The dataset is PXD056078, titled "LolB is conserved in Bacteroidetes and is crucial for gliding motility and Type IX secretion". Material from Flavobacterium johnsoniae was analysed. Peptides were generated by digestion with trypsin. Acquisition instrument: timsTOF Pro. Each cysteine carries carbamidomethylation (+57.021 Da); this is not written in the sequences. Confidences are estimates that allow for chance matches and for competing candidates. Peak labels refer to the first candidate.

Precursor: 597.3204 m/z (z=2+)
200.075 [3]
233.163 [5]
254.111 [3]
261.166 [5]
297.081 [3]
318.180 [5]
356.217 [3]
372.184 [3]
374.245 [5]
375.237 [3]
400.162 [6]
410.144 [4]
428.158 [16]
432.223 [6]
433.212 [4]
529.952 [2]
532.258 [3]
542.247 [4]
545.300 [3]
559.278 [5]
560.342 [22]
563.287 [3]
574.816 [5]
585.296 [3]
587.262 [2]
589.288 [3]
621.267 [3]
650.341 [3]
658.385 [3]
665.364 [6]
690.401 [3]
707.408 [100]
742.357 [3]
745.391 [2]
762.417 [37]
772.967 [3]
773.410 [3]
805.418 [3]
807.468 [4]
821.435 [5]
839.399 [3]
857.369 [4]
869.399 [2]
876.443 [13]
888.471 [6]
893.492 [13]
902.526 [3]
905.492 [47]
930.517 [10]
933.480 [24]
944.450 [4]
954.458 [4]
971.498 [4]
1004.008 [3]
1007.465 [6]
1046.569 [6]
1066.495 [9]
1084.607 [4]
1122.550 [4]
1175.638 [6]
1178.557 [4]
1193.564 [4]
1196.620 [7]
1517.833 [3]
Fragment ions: y6 (665.364), y7 +P (762.417), y8 +N (876.443), y9 +G (933.480), y10 +L (1046.569), b3 +FLG (318.180), b4 +N (432.223), y7-NH3 (745.391), a2 (233.163)
Top hit: FLGNPFNGSIK
Confidence in the match: confident
Other candidates: none in contention
Mods: none
Molecular formula: C56H84N14O15
Matched intensity: 21%
Cleavages seen: 5 of 10
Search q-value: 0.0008
Measured neutral mass: 1192.626 Da